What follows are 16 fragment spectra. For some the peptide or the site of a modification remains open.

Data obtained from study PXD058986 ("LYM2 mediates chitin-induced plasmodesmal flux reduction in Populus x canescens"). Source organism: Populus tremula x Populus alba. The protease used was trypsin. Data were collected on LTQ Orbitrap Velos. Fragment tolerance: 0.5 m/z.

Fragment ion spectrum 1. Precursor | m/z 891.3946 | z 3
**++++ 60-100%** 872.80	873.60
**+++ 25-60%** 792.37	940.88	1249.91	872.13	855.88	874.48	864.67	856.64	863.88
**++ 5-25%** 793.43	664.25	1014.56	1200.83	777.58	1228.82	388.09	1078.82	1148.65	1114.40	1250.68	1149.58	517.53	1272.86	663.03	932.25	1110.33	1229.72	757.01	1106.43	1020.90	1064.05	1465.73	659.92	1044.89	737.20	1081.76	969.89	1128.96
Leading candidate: TWQGGTGC[Carbamidomethyl]VSDIN[Deamidated]FENIQM[Oxidation]ENVR
Estimated confidence: low
Alternatives: TWQGGTGC[Carbamidomethyl]VSDINFEN[Deamidated]IQM[Oxidation]ENVR - very low; TWQ[Deamidated]GGTGC[Carbamidomethyl]VSDINFENIQM[Oxidation]ENVR - very low
Positional isomers that this scan does not fully resolve.
Annotation (best match): y(3)+ or a(3)+ = 388.09 | y(4)+ = 517.53 | y(5)+ = 664.25 | y(6)+ = 792.37 | y(6)+ iso1 = 793.43 | y(14)++ = 863.88 | b(17)-H2O++ = 932.25 | b(17)++ = 940.88 | b(19)++ = 1078.82 | y(20)++ = 1128.96 | y(9)+ = 1148.65 | b(22)++ = 1249.91

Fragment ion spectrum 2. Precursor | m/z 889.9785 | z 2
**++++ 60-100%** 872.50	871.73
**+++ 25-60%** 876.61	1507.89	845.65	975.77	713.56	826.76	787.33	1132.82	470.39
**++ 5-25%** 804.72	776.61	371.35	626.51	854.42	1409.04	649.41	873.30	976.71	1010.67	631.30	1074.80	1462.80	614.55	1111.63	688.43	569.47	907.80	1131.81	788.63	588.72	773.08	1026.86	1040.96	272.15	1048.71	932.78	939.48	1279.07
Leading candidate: [Carbamidomethyl]-LGEGSFGVVYSGVVVPR
Estimated confidence: low
Alternatives: LGE[Carbamidomethyl]GSFGVVYSGVVVPR - very low
Positional isomers that this scan does not fully resolve.
Annotation (best match): y(2)+ = 272.15 | y(3)+ = 371.35 | y(4)+ = 470.39 | y(5)+ = 569.47 | y(6)+ = 626.51 | b(7)-NH3+ = 688.43 | y(7)+ = 713.56 | y(15)++ = 776.61 | y(8)+ = 876.61 | y(9)+ = 975.77 | y(9)+ iso1 = 976.71 | b(10)-H2O+ = 1048.71 | y(10)+ = 1074.80 | y(11)+ = 1131.81 | b(15)+ = 1507.89

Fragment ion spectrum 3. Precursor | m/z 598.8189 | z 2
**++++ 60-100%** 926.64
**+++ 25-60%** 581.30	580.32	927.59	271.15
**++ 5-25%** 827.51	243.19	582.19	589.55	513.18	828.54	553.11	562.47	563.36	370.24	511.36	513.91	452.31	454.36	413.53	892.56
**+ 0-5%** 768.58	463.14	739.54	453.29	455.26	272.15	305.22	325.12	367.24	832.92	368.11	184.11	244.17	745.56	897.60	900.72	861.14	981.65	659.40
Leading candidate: [Carbamidomethyl]-NVVFDIFTGK
Estimated confidence: fairly high
Theoretical neutral mass: 1195.6237 Da | Precursor mass error: -0.4 ppm
Annotation: a(2)+ = 243.19 | b(2)+ = 271.15 | y(3)+ = 305.22 | b(3)+ = 370.24 | y(4)+ = 452.31 | y(9)++ = 513.18 | precursor-H2O++ = 589.55 | b(6)+ = 745.56 | y(7)+ = 827.51 | y(7)+ iso1 = 828.54 | b(7)+ = 892.56 | y(8)+ = 926.64 | y(8)+ iso1 = 927.59

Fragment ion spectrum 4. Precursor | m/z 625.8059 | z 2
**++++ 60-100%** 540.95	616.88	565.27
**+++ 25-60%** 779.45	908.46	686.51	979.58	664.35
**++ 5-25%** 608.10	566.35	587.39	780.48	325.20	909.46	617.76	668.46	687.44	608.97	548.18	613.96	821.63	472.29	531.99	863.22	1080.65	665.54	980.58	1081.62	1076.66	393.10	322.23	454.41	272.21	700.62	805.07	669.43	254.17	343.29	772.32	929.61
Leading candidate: GITAEDVN[Deamidated]GAFR
Estimated confidence: fairly high
Theoretical neutral mass: 1249.5939 Da | Precursor mass error: +2.7 ppm
Annotation: b(3)-H2O+ = 254.17 | b(3)+ = 272.21 | y(2)+ = 322.23 | b(4)-H2O+ = 325.20 | b(4)+ = 343.29 | y(3)+ = 393.10 | b(5)-H2O+ = 454.41 | b(5)+ = 472.29 | y(10)-H2O++ = 531.99 | y(10)++ = 540.95 | y(5)-NH3+ = 548.18 | y(5)+ = 565.27 | y(5)+ iso1 = 566.35 | b(6)+ = 587.39 | precursor-H2O++ = 616.88 | y(6)+ = 664.35 | y(6)+ iso1 = 665.54 | b(7)-H2O+ = 668.46 | b(7)-H2O+ iso1 = 669.43 | b(7)+ = 686.51 | b(7)+ iso1 = 687.44 | y(7)+ = 779.45 | y(7)+ iso1 = 780.48 | y(8)+ = 908.46 | y(8)+ iso1 = 909.46 | b(10)+ = 929.61 | y(9)+ = 979.58 | y(9)+ iso1 = 980.58 | b(11)+ = 1076.66 | y(10)+ = 1080.65

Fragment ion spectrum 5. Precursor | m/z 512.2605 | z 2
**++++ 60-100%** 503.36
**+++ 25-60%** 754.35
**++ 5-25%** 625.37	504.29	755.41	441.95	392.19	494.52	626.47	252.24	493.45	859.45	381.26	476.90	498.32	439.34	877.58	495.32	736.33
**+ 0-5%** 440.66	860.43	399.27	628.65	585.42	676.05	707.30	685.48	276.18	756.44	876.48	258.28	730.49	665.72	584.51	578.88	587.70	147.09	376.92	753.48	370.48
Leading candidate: [Formyl]-KLEWYEK
Estimated confidence: medium
Alternatives: K[Formyl]LEWYEK - very low
Positional isomers that this scan does not fully resolve.
Annotation (best match): y(1)+ = 147.09 | b(2)-H2O+ = 252.24 | y(2)-H2O+ = 258.28 | y(2)+ = 276.18 | b(3)-H2O+ = 381.26 | b(3)+ = 399.27 | y(3)+ = 439.34 | precursor-H2O++ = 503.36 | b(4)+ = 585.42 | y(4)+ = 625.37 | y(4)+ iso1 = 626.47 | b(5)-H2O+ = 730.49 | y(5)-H2O+ = 736.33 | y(5)+ = 754.35 | y(5)+ iso1 = 755.41 | b(6)-H2O+ = 859.45 | b(6)+ = 877.58

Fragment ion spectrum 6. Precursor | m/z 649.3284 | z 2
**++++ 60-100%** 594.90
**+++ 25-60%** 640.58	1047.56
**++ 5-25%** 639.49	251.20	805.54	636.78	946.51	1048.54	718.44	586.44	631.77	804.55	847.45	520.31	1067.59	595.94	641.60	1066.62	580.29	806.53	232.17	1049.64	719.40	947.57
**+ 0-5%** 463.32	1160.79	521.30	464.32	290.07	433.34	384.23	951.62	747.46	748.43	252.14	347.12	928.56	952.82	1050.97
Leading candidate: HLTVEGGGTVN[Deamidated]GR
Estimated confidence: high
Theoretical neutral mass: 1296.6422 Da | Precursor mass error: +0.0 ppm
Annotation: y(2)+ = 232.17 | b(2)+ = 251.20 | y(3)+ = 347.12 | b(4)-H2O+ = 433.34 | b(5)+ = 580.29 | y(6)-H2O+ = 586.44 | precursor-H2O++ = 640.58 | y(8)+ = 718.44 | y(8)+ iso1 = 719.40 | y(9)+ = 847.45 | y(10)-H2O+ = 928.56 | y(10)+ = 946.51 | y(10)+ iso1 = 947.57 | b(10)+ = 951.62 | y(11)+ = 1047.56 | b(11)+ = 1066.62 | y(12)+ = 1160.79

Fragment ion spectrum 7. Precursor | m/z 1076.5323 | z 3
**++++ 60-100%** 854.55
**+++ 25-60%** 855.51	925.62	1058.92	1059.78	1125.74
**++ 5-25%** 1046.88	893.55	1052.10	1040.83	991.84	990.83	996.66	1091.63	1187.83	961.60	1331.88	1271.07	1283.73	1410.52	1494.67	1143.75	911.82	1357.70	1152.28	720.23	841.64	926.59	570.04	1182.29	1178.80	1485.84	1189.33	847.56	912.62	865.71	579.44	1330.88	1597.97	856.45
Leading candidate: [Carbamidomethyl]-ALPAPAEASPEPAAADSSVQNAEAAPQINSAPK
Estimated confidence: very low
Alternatives: ALPAPAE[Carbamidomethyl]ASPEPAAADSSVQNAEAAPQINSAPK - very low
Positional isomers that this scan does not fully resolve.
Annotation (best match): y(14)++ = 720.23 | y(8)+ = 854.55 | y(8)+ iso1 = 855.51 | b(9)+ = 865.71 | y(9)+ = 925.62 | y(9)+ iso1 = 926.59 | y(10)+ = 996.66 | b(22)++ = 1052.10 | b(11)+ = 1091.63 | y(11)+ = 1125.74 | b(24)++ = 1152.28 | y(24)++ = 1182.29 | b(25)++ = 1187.83 | b(14)+ = 1330.88

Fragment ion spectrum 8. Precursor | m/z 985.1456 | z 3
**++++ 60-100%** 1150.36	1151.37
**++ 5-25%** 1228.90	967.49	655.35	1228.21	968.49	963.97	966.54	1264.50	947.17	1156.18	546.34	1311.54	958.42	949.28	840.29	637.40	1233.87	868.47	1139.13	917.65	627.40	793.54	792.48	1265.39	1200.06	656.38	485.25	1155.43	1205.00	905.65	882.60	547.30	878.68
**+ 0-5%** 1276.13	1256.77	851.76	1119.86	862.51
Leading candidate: AVAGEAGVPFFSC[Carbamidomethyl]AASEFVELFVGVGASR + a sodium ion in place of a proton (+21.982 Da) (site open)
Estimated confidence: low
Annotation: y(6)+ = 546.34 | b(8)-H2O+ = 637.40 | b(8)+ = 655.35 | b(8)+ iso1 = 656.38 | y(8)+ = 792.48 | y(9)+ = 905.65 | y(21)++ = 1150.36 | y(23)++ = 1228.21

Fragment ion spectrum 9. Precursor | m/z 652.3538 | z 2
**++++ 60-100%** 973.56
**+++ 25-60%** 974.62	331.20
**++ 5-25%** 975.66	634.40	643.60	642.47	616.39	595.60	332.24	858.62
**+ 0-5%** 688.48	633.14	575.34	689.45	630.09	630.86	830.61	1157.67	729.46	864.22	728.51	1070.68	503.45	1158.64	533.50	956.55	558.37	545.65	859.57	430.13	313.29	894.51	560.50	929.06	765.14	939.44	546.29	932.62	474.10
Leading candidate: [Formyl]-RYNIIGLDPSK
Estimated confidence: medium
Annotation: y(3)-H2O+ = 313.29 | b(2)-NH3+ or y(3)+ = 331.20 | b(4)-NH3+ = 558.37 | y(10)++ = 560.50 | b(4)+ = 575.34 | y(6)+ = 616.39 | precursor-H2O++ = 643.60 | b(5)+ = 688.48 | b(6)-NH3+ = 728.51 | y(7)+ = 729.46 | a(7)+ = 830.61 | b(7)+ = 858.62 | b(7)+ iso1 = 859.57 | b(8)+ = 973.56 | b(8)+ iso1 = 974.62 | b(9)+ = 1070.68 | b(10)+ = 1157.67 | b(10)+ iso1 = 1158.64

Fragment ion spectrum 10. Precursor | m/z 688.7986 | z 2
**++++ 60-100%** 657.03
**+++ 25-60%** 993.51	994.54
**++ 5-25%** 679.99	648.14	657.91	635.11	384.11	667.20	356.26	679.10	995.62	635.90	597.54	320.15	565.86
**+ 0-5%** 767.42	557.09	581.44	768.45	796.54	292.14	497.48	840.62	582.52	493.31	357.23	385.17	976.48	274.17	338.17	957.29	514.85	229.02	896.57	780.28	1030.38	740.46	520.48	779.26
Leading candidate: [Formyl]-M[Oxidation]AHPEGEYATAR
Estimated confidence: fairly high
Theoretical neutral mass: 1375.5827 Da | Precursor mass error: -0.0 ppm
Annotation: a(3)+ = 356.26 | b(3)+ = 384.11 | b(3)+ iso1 = 385.17 | y(9)++ = 497.48 | y(10)++ = 565.86 | y(5)+ = 581.44 | b(6)+ = 667.20 | precursor-H2O++ = 679.99 | y(7)+ = 767.42 | b(7)+ = 796.54 | y(9)+ = 993.51 | y(9)+ iso1 = 994.54

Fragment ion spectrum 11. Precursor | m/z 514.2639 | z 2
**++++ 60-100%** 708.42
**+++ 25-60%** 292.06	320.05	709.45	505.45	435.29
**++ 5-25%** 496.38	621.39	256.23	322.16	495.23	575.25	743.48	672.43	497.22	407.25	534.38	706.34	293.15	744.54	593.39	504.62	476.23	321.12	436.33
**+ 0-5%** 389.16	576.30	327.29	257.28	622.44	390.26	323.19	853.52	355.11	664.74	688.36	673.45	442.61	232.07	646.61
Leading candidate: [Carbamidomethyl]-DFSSVIFR
Estimated confidence: low
Alternatives: D[Carbamidomethyl]FSSVIFR - very low
Positional isomers that this scan does not fully resolve.
Annotation (best match): a(2)+ = 292.06 | b(2)+ = 320.05 | y(2)+ = 322.16 | b(3)-H2O+ = 389.16 | b(3)+ = 407.25 | y(3)+ = 435.29 | y(3)+ iso1 = 436.33 | b(4)-H2O+ = 476.23 | precursor-H2O++ = 505.45 | y(4)+ = 534.38 | b(5)-H2O+ = 575.25 | b(5)-H2O+ iso1 = 576.30 | b(5)+ = 593.39 | y(5)+ = 621.39 | y(5)+ iso1 = 622.44 | b(6)-H2O+ = 688.36 | b(6)+ = 706.34 | y(6)+ = 708.42 | y(6)+ iso1 = 709.45 | b(7)+ = 853.52

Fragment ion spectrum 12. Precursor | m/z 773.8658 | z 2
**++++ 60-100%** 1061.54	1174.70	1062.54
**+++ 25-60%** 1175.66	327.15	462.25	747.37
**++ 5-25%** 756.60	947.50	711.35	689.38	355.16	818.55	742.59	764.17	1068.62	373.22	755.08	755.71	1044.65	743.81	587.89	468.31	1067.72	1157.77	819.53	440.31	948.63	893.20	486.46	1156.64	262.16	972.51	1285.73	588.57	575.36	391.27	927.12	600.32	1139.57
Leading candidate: ESGVINEENIAES[Formyl]K
Estimated confidence: fairly high
Theoretical neutral mass: 1545.7158 Da | Precursor mass error: +0.8 ppm
Annotation: y(2)+ = 262.16 | b(4)-H2O+ = 355.16 | b(4)+ = 373.22 | y(3)+ = 391.27 | y(4)+ = 462.25 | b(5)-H2O+ = 468.31 | b(5)+ = 486.46 | y(5)+ = 575.36 | y(10)++ = 587.89 | b(6)+ = 600.32 | y(6)+ = 689.38 | b(7)-H2O+ = 711.35 | y(7)+ = 818.55 | y(7)+ iso1 = 819.53 | y(8)+ = 947.50 | y(8)+ iso1 = 948.63 | b(9)+ = 972.51 | y(9)+ = 1061.54 | y(9)+ iso1 = 1062.54 | b(10)-NH3+ = 1068.62 | b(11)-NH3+ = 1139.57 | b(11)+ = 1156.64 | y(10)+ = 1174.70 | y(10)+ iso1 = 1175.66 | b(12)+ = 1285.73

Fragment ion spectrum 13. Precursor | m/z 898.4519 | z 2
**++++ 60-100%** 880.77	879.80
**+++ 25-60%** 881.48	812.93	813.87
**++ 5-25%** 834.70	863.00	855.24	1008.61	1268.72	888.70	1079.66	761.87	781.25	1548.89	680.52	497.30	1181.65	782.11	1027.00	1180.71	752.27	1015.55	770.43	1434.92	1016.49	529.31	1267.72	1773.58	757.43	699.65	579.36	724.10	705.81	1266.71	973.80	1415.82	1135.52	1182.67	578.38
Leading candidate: LSSQISTAVQTTSEN[Deamidated]TK
Estimated confidence: low
Alternatives: LSSQLSTAVQTTSEN[Deamidated]TK - low
These differ only by I and L, which have the same mass.
Annotation (best match): b(5)+ = 529.31 | y(5)+ = 579.36 | y(6)+ = 680.52 | b(7)-H2O+ = 699.65 | b(8)-H2O+ = 770.43 | y(9)+ = 1008.61 | b(10)+ = 1015.55 | y(10)+ = 1079.66 | y(11)+ = 1180.71 | y(12)+ = 1267.72 | b(14)-H2O+ = 1415.82 | b(15)+ = 1548.89

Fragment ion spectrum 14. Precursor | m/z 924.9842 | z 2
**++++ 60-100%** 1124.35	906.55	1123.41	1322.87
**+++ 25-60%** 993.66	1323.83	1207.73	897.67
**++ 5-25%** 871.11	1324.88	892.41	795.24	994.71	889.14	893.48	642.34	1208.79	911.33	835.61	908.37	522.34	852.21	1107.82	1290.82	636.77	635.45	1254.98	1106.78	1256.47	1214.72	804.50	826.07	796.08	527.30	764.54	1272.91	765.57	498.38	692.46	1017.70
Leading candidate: LEANVDTLTQEIDFLK
Estimated confidence: high
Theoretical neutral mass: 1847.9517 Da | Precursor mass error: +1.2 ppm
Annotation: y(4)+ = 522.34 | b(5)+ = 527.30 | y(5)+ = 635.45 | b(6)+ = 642.34 | y(6)+ = 764.54 | y(7)+ = 892.41 | y(8)+ = 993.66 | y(8)+ iso1 = 994.71 | y(9)+ = 1106.78 | y(10)+ = 1207.73 | y(10)+ iso1 = 1208.79 | b(11)+ = 1214.72 | y(11)+ = 1322.87 | y(11)+ iso1 = 1323.83

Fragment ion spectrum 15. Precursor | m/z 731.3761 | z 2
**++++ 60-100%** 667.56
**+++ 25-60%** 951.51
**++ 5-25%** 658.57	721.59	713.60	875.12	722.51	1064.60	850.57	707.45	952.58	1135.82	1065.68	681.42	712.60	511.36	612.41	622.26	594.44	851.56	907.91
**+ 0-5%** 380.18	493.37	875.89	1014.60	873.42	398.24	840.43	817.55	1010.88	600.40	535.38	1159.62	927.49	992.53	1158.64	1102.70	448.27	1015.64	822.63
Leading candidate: GAPTALTIDSSSS[Formyl]VK
Estimated confidence: low
Alternatives: GAPTALTIDSSS[Formyl]SVK - low
Positional isomers that this scan does not fully resolve.
Annotation (best match): b(5)-H2O+ = 380.18 | b(5)+ = 398.24 | y(4)+ = 448.27 | b(6)-H2O+ = 493.37 | b(6)+ = 511.36 | y(5)+ = 535.38 | b(7)-H2O+ = 594.44 | b(7)+ = 612.41 | y(6)+ = 622.26 | y(13)-H2O++ = 658.57 | y(13)++ = 667.56 | b(8)-H2O+ = 707.45 | b(9)-H2O+ = 822.63 | b(9)+ = 840.43 | y(8)+ = 850.57 | y(8)+ iso1 = 851.56 | b(10)+ = 927.49 | y(9)+ = 951.51 | y(9)+ iso1 = 952.58 | b(11)+ = 1014.60 | b(11)+ iso1 = 1015.64 | y(10)+ = 1064.60 | y(10)+ iso1 = 1065.68 | y(11)+ = 1135.82

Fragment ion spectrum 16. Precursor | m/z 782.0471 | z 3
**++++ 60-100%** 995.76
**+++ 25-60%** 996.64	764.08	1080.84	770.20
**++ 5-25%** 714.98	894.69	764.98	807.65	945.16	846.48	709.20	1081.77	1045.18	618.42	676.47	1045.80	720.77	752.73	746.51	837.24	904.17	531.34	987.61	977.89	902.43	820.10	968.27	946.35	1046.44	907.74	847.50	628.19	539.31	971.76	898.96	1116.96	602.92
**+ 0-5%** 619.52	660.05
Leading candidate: LAAVTTDEQGIETFDISGALDR + a sodium ion in place of a proton (+21.982 Da) (site open)
Estimated confidence: low
Annotation: y(5)+ = 531.34 | b(6)-H2O+ = 539.31 | y(6)+ = 618.42 | y(6)+ iso1 = 619.52 | y(12)-H2O++ = 660.05 | b(13)++ = 676.47 | b(15)++ = 807.65 | y(15)++ = 837.24 | y(8)+ = 846.48 | y(8)+ iso1 = 847.50 | y(16)++ = 894.69 | b(17)++ = 907.74 | y(17)++ = 945.16 | b(19)++ = 971.76 | y(18)++ = 995.76 | y(19)++ = 1045.18 | y(20)++ = 1080.84